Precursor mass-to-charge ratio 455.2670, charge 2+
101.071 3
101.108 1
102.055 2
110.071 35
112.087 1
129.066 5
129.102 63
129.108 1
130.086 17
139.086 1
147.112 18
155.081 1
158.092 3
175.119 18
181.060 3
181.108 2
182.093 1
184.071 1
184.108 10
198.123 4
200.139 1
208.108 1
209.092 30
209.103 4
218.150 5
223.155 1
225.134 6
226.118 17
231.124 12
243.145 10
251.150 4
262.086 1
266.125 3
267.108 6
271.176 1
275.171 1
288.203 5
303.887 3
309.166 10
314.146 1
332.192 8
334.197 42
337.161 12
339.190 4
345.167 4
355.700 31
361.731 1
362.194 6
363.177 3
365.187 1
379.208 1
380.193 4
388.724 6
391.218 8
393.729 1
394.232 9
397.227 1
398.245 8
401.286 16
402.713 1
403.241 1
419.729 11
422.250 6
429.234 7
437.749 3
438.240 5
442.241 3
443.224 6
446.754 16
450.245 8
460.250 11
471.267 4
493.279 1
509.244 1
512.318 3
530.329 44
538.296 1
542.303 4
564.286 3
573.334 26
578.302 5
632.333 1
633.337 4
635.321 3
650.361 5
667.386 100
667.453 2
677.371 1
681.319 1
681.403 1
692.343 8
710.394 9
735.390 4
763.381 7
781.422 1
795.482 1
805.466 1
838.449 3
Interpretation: NKHEIIR - almost certain
Mods: none | Formula: C39H68N14O11 | Theoretical neutral mass: 908.5192 Da | Precursor error: +0.3 ppm | Intensity explained: 44% | Protein: Protein diaphanous homolog 1 (DIAPH1, O60610) | Residues: 213-219 | Species: Homo sapiens | Stretches of unproven order: none
Fragment assignments:
m/z 175.119: y1
m/z 288.203: y2
m/z 401.286: y3
m/z 530.329: y4
m/z 667.386: y5
m/z 334.197: y5(2+)
m/z 795.482: y6
m/z 398.245: y6(2+)
m/z 243.145: b2
m/z 509.244: b4
m/z 158.092: y1-NH3
m/z 271.176: y2-NH3
m/z 512.318: y4-H2O
m/z 650.361: y5-NH3
m/z 225.134: b2-H2O
m/z 226.118: b2-NH3
m/z 362.194: b3-H2O
m/z 363.177: b3-NH3
m/z 446.754: p-NH3(2+)
m/z 267.108: internal HE
m/z 380.193: internal HEI
m/z 493.279: internal HEII
m/z 101.108: Imm-K
m/z 102.055: Imm-E
m/z 110.071: Imm-H
m/z 112.087: Imm-R-NH3
Probable co-eluting peptide: AGAHLQGGAK, 2+, precursor 455.25. Ions: b2 129.066, y1 147.112, y2 218.150, y3 275.171, y4 332.192, b4 337.161, b5 450.245, y5 460.250, y6 573.334, b6 578.302, b7 635.321, b8 692.343, y7 710.394, b9 763.381, y9 838.449

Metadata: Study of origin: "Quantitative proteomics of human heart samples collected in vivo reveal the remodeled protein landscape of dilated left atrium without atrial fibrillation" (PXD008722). The sample derives from Homo sapiens. Recorded for this sample: material: right atrium biopsy; clinical group: mitral valve regurgitation; fraction: 4. The digestion used trypsin. Instrument: Q Exactive (fragmentation by HCD).